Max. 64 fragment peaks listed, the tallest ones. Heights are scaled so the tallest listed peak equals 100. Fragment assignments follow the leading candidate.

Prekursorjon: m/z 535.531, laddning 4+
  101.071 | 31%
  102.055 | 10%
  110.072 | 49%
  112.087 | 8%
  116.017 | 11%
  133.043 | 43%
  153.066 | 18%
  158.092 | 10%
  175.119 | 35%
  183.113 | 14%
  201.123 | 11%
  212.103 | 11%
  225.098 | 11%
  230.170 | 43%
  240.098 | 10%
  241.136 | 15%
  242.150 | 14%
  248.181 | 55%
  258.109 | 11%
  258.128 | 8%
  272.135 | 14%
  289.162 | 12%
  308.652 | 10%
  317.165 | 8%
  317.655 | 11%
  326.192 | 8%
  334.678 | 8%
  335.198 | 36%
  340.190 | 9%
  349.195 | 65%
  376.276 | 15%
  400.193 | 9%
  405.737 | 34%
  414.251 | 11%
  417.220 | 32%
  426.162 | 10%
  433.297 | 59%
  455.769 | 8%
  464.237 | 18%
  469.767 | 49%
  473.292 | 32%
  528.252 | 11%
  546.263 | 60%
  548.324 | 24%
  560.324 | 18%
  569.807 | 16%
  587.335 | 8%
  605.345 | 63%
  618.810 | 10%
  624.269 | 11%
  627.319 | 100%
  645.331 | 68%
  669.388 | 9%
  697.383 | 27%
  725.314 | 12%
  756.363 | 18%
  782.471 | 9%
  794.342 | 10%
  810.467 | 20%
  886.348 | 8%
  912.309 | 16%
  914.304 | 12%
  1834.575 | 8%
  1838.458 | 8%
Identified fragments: 627.319 -> b9^2, 645.331 -> y5, 349.195 -> b4^2, 546.263 -> y4, 110.072 -> imm(H), 469.767 -> b6^2, 230.170 -> tag ion, 175.119 -> y1, 405.737 -> b5^2, 417.220 -> y3, 473.292 -> b2, 101.071 -> imm(Q), 697.383 -> b4, 810.467 -> b5, 756.363 -> y6-17, 560.324 -> b3, 569.807 -> b8^2, 242.150 -> int. LQ, 272.135 -> y2-17, 289.162 -> y2, 258.109 -> int. QE, 225.098 -> int. SH, 528.252 -> y4-18, 618.810 -> b9-17^2, 102.055 -> imm(E), 240.098 -> int. QE-18, 158.092 -> y1-17, 400.193 -> y3-17, 782.471 -> a5, 669.388 -> a4, 340.190 -> b4-18^2, 112.087 -> imm(R-17)
Interpretation: K[TMT6plex]DSHLQEADLQVEQNR, probability 60%; or [TMT6plex]-KDSHLQEADLQVEQNR, probability 35%
From protein: Rho GTPase-activating protein 10 (Arhgap10, Q6Y5D8)
Protein's organism: Mus musculus

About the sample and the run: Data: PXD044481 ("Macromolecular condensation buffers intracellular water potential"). The sample is from Mus musculus. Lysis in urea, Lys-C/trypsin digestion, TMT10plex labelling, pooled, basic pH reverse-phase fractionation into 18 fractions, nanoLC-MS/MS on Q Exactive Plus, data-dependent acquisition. The enzyme used for digestion was trypsin. Which fragmentation method? HCD.